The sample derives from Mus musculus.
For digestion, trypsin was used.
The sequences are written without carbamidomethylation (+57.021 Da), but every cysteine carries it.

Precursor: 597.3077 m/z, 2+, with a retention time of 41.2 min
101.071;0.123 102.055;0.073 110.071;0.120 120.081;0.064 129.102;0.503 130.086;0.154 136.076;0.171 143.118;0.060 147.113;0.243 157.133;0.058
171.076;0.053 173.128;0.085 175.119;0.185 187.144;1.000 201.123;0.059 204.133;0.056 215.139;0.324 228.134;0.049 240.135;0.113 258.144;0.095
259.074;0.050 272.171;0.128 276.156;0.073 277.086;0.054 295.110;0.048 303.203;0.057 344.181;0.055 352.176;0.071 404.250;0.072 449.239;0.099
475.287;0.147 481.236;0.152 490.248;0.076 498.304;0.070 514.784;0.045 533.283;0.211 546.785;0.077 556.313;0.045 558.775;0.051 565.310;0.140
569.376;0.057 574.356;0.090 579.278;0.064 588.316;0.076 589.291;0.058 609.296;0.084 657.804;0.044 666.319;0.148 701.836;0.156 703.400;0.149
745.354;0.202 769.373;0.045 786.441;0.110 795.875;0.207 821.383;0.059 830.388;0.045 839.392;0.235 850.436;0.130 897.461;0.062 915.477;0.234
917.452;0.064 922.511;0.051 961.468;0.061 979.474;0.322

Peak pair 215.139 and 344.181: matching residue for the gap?
For a gap of 129.042, the match is glutamate (E), with residue mass 129.043.

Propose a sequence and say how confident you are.
TLEM[Oxidation]EVAKEK [high]

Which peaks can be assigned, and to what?
Imm-E at 102.055 | y1-H2O at 129.102 | y1-NH3 at 130.086 | y1 at 147.113 | a2 at 187.144 | b2 at 215.139 | y2-H2O at 258.144 | y2 at 276.156 | b3 at 344.181 | y3 at 404.250 | y4 at 475.287 | y8-H2O^2 at 481.236 | y9-CH4SO^2 at 514.784 | y9^2 at 546.785 | prec-CH4SO^2 at 565.310 | y5 at 574.356 | y6 at 703.400 | y7-CH4SO at 786.441 | y7 at 850.436 | y8-CH4SO at 915.477 | y8-H2O at 961.468 | y8 at 979.474

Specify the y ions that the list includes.
y1, y2, y3, y4, y5, y6, y7, y8 and y9.

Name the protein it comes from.
Plasmalemma vesicle-associated protein (Plvap, Q91VC4), residues 166 to 175.

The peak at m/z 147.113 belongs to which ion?
m/z 147.113 is due to y1, that is, the last residue (K), charge 1+.

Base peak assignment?
The peak at m/z 187.144 is a2: the first 2 residues (TL), charge 1+, minus CO.